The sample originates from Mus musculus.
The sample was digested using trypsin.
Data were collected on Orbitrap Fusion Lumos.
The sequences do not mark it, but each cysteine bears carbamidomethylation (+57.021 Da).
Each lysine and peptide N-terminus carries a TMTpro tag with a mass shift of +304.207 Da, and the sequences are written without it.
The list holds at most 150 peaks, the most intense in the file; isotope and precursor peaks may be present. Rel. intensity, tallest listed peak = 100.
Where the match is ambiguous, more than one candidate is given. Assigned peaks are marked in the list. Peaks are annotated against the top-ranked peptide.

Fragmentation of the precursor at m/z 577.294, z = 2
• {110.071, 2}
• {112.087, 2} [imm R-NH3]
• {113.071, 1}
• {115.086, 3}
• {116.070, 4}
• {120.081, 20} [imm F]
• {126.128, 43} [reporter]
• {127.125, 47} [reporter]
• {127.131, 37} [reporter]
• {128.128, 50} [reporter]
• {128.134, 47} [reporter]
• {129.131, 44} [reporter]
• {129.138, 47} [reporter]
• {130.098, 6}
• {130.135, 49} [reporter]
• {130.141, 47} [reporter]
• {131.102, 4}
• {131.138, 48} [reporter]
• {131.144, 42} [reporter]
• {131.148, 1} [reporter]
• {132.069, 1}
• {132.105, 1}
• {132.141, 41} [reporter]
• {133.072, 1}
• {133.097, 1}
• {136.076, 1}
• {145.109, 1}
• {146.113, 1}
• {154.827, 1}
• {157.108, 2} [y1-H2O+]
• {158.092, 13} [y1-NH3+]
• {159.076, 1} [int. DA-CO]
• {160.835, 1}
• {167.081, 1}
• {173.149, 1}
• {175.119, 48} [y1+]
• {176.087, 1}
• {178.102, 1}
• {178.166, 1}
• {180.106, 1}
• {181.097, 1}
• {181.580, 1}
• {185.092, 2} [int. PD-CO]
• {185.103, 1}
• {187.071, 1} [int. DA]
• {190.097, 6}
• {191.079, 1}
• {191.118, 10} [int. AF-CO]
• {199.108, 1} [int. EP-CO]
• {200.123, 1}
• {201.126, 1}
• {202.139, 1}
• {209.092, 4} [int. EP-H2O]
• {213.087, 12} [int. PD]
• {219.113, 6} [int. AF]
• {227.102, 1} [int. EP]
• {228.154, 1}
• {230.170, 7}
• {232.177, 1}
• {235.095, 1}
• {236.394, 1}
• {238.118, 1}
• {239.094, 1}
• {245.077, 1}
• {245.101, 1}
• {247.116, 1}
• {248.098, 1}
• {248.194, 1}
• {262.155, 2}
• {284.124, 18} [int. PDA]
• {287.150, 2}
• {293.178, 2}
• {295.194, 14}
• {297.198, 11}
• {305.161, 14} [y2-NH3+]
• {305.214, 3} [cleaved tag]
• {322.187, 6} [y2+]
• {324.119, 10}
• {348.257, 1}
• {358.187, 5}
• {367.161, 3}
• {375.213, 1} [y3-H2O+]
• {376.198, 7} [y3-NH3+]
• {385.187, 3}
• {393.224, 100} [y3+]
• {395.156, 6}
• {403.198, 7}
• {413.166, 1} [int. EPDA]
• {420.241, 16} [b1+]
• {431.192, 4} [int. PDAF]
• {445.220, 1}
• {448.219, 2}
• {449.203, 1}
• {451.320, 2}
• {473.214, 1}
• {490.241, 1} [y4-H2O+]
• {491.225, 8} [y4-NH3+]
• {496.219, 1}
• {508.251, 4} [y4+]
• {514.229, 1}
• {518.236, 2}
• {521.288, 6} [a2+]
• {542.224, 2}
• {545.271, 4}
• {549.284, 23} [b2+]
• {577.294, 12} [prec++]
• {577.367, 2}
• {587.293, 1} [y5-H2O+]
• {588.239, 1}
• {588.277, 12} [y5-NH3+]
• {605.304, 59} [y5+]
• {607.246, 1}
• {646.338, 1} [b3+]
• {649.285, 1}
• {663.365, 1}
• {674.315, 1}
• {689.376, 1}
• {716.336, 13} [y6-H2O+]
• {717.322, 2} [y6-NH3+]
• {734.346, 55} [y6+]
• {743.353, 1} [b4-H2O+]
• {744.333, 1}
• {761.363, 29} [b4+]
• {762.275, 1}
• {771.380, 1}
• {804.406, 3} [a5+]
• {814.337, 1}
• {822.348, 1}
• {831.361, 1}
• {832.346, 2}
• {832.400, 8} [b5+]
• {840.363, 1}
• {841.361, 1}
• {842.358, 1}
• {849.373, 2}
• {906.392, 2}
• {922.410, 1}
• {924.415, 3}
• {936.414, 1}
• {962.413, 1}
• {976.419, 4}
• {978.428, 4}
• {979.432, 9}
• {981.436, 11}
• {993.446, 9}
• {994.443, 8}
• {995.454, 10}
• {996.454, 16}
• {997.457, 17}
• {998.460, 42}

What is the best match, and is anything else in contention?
{"DEPDAFR": 0.99}

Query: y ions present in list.
y1, y2, y3, y4, y5 and y6.

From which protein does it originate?
Prolyl 4-hydroxylase subunit alpha-1 (P4ha1, Q60715), residues 436 to 442.

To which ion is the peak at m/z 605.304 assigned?
The peak at m/z 605.304 is y5+: the last 5 residues (PDAFR), charge 1+.

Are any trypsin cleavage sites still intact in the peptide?
Count: 0.